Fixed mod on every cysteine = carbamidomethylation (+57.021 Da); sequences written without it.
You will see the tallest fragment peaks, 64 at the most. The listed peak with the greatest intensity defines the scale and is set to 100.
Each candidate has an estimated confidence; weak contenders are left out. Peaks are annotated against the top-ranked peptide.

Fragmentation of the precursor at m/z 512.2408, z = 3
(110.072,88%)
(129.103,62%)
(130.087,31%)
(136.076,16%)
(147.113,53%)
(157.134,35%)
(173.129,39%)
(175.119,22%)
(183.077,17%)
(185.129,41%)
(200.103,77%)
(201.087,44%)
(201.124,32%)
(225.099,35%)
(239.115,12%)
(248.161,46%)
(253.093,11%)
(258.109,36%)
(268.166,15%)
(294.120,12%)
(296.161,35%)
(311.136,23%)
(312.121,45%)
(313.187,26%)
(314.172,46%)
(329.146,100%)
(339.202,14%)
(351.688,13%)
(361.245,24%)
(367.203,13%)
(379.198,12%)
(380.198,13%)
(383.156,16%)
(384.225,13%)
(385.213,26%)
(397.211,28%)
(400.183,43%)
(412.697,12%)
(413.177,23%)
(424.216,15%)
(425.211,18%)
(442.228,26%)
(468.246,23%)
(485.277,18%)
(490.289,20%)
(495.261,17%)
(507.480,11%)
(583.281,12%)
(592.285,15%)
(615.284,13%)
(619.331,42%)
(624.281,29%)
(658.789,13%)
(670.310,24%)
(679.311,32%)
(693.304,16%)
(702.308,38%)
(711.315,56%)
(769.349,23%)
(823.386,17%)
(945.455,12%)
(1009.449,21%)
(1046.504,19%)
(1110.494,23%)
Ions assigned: {"y1": 147.11, "y2": 248.16, "y3": 361.25, "y4": 490.29, "y5": 619.33, "y7": 823.39, "y9": 1009.45, "y10": 1110.49, "y11++": 624.28, "y13++": 711.32, "b2": 201.12, "b4": 425.21, "b6": 583.28, "b8": 769.35, "y1-H2O": 129.10, "y1-NH3": 130.09, "y9-CH4SO": 945.46, "y10-CH4SO": 1046.50, "y11-CH4SO++": 592.29, "y11-H2O++": 615.28, "y12-H2O++": 658.79, "y13-CH4SO++": 679.31, "y13-H2O++": 702.31, "a2": 173.13, "int SSHT": 413.18, "H immonium": 110.07}
ID: LSSHTGEGM(ox)EELTK (0.99)
Modifications: oxidation on M9 | Bonds covered: 13 of 13 | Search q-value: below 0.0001 | Protein match: Small ribosomal subunit biogenesis GTPase RsgA (rsgA, Q7MYS7) | Residues: 190-203 | Measured neutral mass: 1533.701 Da | Order not shown by the fragments: none

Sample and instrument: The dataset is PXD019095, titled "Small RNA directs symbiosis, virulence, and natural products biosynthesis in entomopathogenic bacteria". The biological source of the sample is Photorhabdus laumondii. Digestion of the proteins employed trypsin. Instrument: Q Exactive.